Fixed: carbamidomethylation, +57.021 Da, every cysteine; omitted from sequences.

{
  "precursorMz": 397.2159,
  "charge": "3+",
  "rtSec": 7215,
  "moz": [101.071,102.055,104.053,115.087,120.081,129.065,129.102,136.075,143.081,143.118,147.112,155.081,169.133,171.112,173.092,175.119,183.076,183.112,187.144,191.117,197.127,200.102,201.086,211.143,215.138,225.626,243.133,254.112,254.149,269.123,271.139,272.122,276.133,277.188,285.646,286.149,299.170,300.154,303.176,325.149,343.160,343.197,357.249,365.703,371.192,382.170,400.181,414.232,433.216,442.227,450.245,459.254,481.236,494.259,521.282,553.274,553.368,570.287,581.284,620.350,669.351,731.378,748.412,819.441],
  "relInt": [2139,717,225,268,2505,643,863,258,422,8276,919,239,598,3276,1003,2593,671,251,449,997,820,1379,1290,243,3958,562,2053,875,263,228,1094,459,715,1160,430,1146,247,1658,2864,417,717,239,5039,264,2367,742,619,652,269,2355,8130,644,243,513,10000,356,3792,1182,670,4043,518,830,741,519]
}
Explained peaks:
175.119  y1
303.176  y2
450.245  y3
225.626  y3^2
521.282  y4
620.350  y5
748.412  y6
819.441  y7
171.112  b2
300.154  b3
371.192  b4
442.227  b5
570.287  b6
669.351  b7
286.149  y2-17
433.216  y3-17
731.378  y6-17
143.118  a2
343.197  a4
414.232  a5
115.087  int. AA-28
143.081  int. AA
173.092  int. EA-28
183.076  int. EA-18
200.102  int. AQ
201.086  int. EA
254.112  int. EAA-18
271.139  int. AAQ
272.122  int. EAA
276.133  int. FQ
299.170  int. AQV
400.181  int. EAAQ
101.071  immonium Q
102.055  immonium E
120.081  immonium F
Potential peptides:
- AVEAAQVAFQR [very high]
Modified residues: none; Elemental formula: C52H84N16O16; Monoisotopic mass: 1188.6251 Da; Error: +0.6 ppm; Species: Homo sapiens; Measured neutral mass: 1188.626 Da; Residues whose order the peaks leave open: A1-V2

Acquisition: The sample analysed here came from Homo sapiens. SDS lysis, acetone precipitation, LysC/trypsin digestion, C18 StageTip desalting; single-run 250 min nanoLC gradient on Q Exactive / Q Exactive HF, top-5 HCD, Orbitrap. The sample: material: primary fallopian tube epithelial cells. The proteins had been digested by trypsin. Method used for fragmentation: HCD.